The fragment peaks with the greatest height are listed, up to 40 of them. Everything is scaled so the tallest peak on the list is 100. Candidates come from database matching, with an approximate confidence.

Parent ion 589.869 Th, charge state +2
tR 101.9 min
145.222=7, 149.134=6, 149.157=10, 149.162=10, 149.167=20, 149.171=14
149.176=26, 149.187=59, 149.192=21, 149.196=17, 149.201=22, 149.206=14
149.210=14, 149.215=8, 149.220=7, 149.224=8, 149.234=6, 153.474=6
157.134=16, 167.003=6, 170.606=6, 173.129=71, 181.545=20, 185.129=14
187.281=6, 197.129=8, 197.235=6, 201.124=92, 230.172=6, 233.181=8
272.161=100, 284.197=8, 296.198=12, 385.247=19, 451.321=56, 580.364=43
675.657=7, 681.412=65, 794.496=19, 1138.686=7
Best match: TVALLTEK(tmtpro) (prob. 99%)
Modified residues: a TMTpro tag on K8
Molecular formula: C47[13C]7H96N10[15N]2O16
Calculated monoisotopic mass: 1177.7243 Da
Matched intensity: 58%
Bonds covered: 6 of 7
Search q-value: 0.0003
From protein: Mitochondrial inner membrane m-AAA protease component AFG3L2 (Afg3l2, Q8JZQ2)
Residues: 711-718
Protein's organism: Mus musculus
Labelled peaks: AL-CO internal 157.134, a2 173.129, AL internal 185.129, b2 201.124, b3 272.161, VAL internal 284.197, b4 385.247, y1 451.321, y2 580.364, y3 681.412, y4 794.496

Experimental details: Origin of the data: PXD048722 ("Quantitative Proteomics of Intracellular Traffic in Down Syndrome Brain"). Taxon: Mus musculus. Cortex synaptic (Triton-insoluble) fraction; urea/thiourea extraction, barocycler trypsin digestion, TMTpro 16plex labelling, high-pH reversed-phase fractionation with concatenation; nanoLC C18 on Orbitrap Eclipse with FAIMS (CV -45/-60/-75), HCD MS2. The sample: strain: Ts65Dn x B6C3F1 offspring; material: cerebral cortex synaptic fraction; extract: Triton-insoluble synaptic fraction. For digestion, trypsin was used.